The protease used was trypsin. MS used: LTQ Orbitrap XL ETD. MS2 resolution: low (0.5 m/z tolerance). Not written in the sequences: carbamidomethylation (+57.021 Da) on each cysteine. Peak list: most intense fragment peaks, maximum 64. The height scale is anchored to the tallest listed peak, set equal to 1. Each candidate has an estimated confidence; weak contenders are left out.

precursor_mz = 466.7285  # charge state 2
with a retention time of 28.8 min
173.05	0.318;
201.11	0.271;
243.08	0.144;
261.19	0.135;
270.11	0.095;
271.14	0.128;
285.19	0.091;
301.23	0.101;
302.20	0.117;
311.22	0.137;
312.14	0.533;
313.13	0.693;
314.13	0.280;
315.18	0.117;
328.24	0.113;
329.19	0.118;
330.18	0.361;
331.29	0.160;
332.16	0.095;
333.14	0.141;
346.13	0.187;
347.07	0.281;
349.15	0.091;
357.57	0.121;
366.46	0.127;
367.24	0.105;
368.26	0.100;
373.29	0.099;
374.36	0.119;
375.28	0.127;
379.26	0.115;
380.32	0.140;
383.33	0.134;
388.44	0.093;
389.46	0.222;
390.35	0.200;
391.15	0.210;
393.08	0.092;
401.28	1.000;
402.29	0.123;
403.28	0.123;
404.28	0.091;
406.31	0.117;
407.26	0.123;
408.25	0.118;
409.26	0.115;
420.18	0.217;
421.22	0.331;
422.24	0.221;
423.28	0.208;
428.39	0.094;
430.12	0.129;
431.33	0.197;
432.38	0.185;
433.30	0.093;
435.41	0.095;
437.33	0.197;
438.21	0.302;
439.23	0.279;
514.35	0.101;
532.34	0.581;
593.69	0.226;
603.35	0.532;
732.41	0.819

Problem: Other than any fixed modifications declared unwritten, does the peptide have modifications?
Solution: No reportable modification.

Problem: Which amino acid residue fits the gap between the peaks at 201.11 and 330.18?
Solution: Peak-to-peak difference 129.07; matches glutamate (E), residue mass 129.04.

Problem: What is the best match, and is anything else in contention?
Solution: SLEAMPER
Confidence in the match: secure

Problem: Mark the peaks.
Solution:
532.34,y4
603.35,y5
732.41,y6
201.11,b2
330.18,b3
312.14,b3-H2O
173.05,a2
302.20,a3
401.28,y3 or b4
514.35,y4-H2O or b5-H2O